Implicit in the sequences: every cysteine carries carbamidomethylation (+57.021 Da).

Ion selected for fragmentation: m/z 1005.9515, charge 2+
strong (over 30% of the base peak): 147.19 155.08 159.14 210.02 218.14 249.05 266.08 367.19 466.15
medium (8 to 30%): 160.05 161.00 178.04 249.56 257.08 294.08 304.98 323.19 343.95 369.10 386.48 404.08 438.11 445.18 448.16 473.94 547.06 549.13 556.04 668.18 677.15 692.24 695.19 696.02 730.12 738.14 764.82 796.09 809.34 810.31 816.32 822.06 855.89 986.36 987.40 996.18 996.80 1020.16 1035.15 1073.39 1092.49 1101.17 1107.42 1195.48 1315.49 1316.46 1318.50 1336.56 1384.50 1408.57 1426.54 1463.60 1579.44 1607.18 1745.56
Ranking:
1. HQTVTQNTNGNN[-17.0265]DEAWAK: 50%
2. HQTVTQNTNGN[-17.0265]NDEAWAK: 15%
These differ only in where the modification sits.
Measured neutral mass: 2009.888 Da
Annotated peaks for the leading candidate:
mz,ion
147.19,y1
159.14,Imm-W
218.14,y2
249.05,b2-17
266.08,b2
367.19,b3
404.08,y3
438.11,a4
448.16,b4-18
466.15,b4
549.13,b5-18
677.15,b6-18
695.19,b6
809.34,b7
816.32,y7
996.80,parent-18(2+)
1101.17,y10
1195.48,b11
1426.54,y13-18
1745.56,y16

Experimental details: Peptides were generated by digestion with trypsin. Fragment ions were generated by HCD. Fragment tolerance: 0.5 m/z.